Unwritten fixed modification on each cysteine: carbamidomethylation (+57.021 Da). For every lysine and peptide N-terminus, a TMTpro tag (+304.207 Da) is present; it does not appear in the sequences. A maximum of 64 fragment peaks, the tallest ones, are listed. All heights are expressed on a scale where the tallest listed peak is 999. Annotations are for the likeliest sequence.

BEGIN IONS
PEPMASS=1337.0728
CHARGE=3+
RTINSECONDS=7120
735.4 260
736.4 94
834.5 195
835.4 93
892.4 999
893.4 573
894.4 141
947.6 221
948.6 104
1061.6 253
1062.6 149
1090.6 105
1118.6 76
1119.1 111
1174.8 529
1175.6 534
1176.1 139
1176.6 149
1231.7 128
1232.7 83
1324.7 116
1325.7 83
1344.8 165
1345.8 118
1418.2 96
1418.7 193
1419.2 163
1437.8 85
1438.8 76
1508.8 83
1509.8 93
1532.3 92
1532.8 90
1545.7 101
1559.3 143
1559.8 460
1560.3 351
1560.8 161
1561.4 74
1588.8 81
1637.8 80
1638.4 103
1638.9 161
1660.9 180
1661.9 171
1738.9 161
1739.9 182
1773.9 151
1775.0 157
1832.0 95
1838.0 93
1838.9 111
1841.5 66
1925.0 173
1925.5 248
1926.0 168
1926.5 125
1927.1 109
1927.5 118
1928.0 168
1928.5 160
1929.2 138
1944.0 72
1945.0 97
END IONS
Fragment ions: 892.4 (y8) | 1324.7 (y9 +K) | 1437.8 (y10 +L) | 1508.8 (y11 +A) | 1738.9 (y13 +TE) | 1838.0 (y14 +V) | 1119.1 (y18²⁺) | 1175.6 (y19²⁺ +L) | 1418.7 (y25²⁺) | 1588.8 (y28²⁺ +INI) | 1638.4 (y29²⁺ +V) | 735.4 (b4) | 834.5 (b5 +V) | 947.6 (b6 +I) | 1061.6 (b7 +N) | 1174.8 (b8 +I) | 1231.7 (b9 +G) | 1344.8 (b10 +I) | 1545.7 (b13 +GGS) | 1660.9 (b14 +D) | 1773.9 (b15 +L) | 1928.0 (b17 +GP) | 1559.8 (b25²⁺) | 1841.5 (b30²⁺) | 1832.0 (b30-H2O²⁺) | 736.4 (b4+i) | 835.4 (b5+i) | 893.4 (y8+i) | 948.6 (b6+i) | 1062.6 (b7+i) | 1325.7 (y9+i) | 1345.8 (b10+i) | 1438.8 (y10+i) | 1509.8 (y11+i) | 1661.9 (b14+i) | 1739.9 (y13+i) | 1775.0 (b15+i) | 1838.9 (y14+i)
Proposed peptide: TITDVINIGIGGSDLGPLMVTEALKPYSSEGPR, 99%
Error: +5.7 ppm
Precursor neutral mass: 4008.197 Da

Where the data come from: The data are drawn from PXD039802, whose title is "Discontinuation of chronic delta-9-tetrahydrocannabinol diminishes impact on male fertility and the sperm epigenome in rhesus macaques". The sample analysed here came from Macaca mulatta. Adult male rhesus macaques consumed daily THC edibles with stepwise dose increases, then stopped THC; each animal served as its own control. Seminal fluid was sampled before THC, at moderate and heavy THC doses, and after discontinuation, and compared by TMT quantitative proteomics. The sample: run type: fraction series; material: seminal fluid; mixed conditions: pre-THC, moderate THC, heavy THC and post-discontinuation samples plus pooled reference. Protease used: trypsin. For these measurements the instrument was Orbitrap Fusion. Low-resolution MS/MS; allow 0.5 m/z on fragment masses.